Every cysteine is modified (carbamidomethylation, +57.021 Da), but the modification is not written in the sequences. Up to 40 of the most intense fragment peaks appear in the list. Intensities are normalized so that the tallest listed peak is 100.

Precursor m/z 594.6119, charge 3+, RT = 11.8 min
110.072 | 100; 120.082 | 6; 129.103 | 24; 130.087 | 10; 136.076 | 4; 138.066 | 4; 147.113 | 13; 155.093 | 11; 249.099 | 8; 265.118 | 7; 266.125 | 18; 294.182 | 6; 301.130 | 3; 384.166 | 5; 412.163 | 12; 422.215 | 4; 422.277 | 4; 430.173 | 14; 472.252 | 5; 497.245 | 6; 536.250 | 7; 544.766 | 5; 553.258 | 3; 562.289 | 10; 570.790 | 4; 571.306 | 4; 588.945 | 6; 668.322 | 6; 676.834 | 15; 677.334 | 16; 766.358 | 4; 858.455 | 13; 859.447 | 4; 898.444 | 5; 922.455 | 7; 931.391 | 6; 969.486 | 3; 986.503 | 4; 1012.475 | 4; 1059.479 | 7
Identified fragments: y1 (147.113), y2 (294.182), y3 (422.277), y8 (898.444), y10++ (570.790), y12++ (676.834), y13+++ (497.245), b3 (430.173), y1-H2O (129.103), y1-NH3 (130.087), y12-NH3++ (668.322), b3-H2O (412.163), a2 (265.118), int(YH) (301.130), H immonium (110.072), F immonium (120.082), Y immonium (136.076), y12++ iso1 (677.334)
Proposed peptide: EYHPDKNPNAGDKFK + a sodium ion in place of a proton (+21.982 Da) (site open) (90%)
Taxon: Homo sapiens
Neutral mass: 1780.814 Da

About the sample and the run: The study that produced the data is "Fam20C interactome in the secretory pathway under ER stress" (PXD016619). The specimen is from Homo sapiens. The sample: strain: HepG2; material: cells; genotype: FLAG-tagged Fam20C overexpression; extract: anti-FLAG immunoprecipitation, in-gel digest. Protein cleavage by trypsin. The instrument was Q Exactive, and the fragmentation method was HCD.